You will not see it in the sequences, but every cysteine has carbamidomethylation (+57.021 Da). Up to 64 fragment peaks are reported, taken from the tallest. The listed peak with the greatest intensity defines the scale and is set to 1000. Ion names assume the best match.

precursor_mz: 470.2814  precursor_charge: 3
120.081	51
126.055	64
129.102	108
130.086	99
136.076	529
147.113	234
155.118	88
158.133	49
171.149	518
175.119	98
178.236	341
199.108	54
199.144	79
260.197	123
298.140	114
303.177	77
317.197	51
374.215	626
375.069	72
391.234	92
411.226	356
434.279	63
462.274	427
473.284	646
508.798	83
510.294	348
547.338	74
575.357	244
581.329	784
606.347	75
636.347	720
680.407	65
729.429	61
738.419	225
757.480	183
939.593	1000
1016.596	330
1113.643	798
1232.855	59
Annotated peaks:
175.119	y1
303.177	y2
374.215	y3
473.284	y4
636.347	y5
1016.596	y9
508.798	y9++
1113.643	y10
199.144	b2
171.149	a2
391.234	internal VPPP
462.274	internal PPPGL
575.357	internal PPPGLL
136.076	Y immonium
Candidate sequences: {"VVPPPGLLYVAQR": "very high, 99%"}
Mods: none
Calculated mass: 1407.8238 Da
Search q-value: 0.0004
From protein: Protein N-terminal asparagine amidohydrolase isoform X1 (LOC113497368, A0A7E5VWL1)
Organism: Trichoplusia ni
Precursor neutral mass: 1407.822 Da

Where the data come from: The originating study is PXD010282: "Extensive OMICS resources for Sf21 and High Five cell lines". Species in the dataset: Spodoptera frugiperda and Trichoplusia ni. Recorded for this sample: strain: High Five; material: cells; extract: tryptic peptides, high pH reversed-phase prefractionated; method: MaxQuant Andromeda peak list, HCD FTMS. Digestion: trypsin. Fragments with a clear isotope pattern were recalculated as singly charged ions.